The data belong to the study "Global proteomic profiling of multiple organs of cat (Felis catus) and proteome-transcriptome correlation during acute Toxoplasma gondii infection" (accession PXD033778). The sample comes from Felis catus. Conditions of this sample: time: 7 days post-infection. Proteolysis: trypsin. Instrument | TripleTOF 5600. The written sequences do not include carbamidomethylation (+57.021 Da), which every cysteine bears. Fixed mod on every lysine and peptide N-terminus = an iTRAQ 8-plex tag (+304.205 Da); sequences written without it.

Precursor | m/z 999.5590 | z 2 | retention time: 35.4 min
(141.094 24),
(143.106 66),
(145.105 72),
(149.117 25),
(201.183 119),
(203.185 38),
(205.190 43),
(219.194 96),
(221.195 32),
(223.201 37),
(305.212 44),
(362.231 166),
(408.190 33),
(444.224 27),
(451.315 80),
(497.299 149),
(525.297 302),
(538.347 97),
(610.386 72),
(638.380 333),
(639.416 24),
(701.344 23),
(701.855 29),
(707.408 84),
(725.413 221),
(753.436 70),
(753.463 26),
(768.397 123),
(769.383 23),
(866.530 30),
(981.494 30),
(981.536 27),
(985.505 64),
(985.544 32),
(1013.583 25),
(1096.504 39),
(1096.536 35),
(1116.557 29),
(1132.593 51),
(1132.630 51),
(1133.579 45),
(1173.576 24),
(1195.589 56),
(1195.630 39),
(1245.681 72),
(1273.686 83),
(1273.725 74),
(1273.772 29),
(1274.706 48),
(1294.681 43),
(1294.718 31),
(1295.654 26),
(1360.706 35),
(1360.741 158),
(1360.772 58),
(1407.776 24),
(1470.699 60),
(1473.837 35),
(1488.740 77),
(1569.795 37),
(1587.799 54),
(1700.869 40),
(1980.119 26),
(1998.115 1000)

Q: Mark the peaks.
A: 451.32: y1, 538.35: y2, 753.44: y4, 866.53: y5, 1013.58: y6, 1273.73: y8, 1360.74: y9, 1473.84: y10, 362.23: b1, 525.30: b2, 638.38: b3, 725.41: b4, 985.54: b6, 1132.59: b7, 1245.68: b8, 707.41: b4-H2O, 497.30: a2, 610.39: a3, 1998.12: precursor, 408.19: PYF internal, 305.21: tag ion

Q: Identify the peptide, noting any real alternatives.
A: GYISPYFINTSK
Est. probability: 0.99
Could also be: nothing close
Looks chimeric with: DRPQEADGIDSVIVVDNVPQVGPDR/3 at m/z 998.85, with 768.40: y7, 1096.54: y10, 1116.56: b7, 1173.58: b8, 1294.68: y12, 1587.80: b12, 1700.87: b13